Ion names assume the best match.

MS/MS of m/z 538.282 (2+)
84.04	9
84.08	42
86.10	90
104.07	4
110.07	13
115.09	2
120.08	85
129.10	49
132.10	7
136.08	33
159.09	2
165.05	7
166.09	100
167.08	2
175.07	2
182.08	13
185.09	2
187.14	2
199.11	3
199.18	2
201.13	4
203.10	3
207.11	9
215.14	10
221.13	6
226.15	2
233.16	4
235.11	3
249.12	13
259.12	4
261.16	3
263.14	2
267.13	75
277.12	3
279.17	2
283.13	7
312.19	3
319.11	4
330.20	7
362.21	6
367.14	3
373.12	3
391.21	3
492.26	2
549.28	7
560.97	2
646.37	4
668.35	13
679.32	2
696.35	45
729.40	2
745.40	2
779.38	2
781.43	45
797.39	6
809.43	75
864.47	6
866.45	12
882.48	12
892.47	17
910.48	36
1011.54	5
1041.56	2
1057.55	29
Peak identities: {"166.09": "y1 +F", "267.13": "y2 +T", "235.11": "b2 +YA", "391.21": "b3 +R", "549.28": "b5 +AS", "696.35": "b6 +F", "809.43": "b7 +L", "910.48": "b8 +T", "249.12": "y2-H2O", "362.21": "y3-H2O", "679.32": "b6-NH3", "892.47": "b8-H2O", "207.11": "a2", "668.35": "a6", "781.43": "a7", "882.48": "a8", "187.14": "LT-CO internal", "215.14": "LT internal", "233.16": "FL-CO internal", "261.16": "FL internal", "86.10": "imm L/I", "120.08": "imm F", "136.08": "imm Y"}
Call: YARASFLTF
Posterior probability: 99%
Modifications: none
Elemental formula: C52H74N12O13
Calculated mass: 1074.5498 Da
Protein's organism: Homo sapiens
Observed mass: 1074.549 Da
Order not shown by the fragments: Y1-A2, A4-S5

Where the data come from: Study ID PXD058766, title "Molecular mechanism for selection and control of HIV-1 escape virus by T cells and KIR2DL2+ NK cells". The study covers Homo sapiens and Human immunodeficiency virus 1. Recorded for this sample: strain: CD4.221-C*12:02; material: B lymphoblastoid cells; treatment: HIV-1 NL4-3 PolV472A infection; genotype: virus Pol V472A mutant; time: 3 days post infection; extract: HLA class I peptides (W6/32 immunoprecipitation); fraction: even fraction pool. Prep note: protease digestion skipped. MS instrument: Q Exactive HF.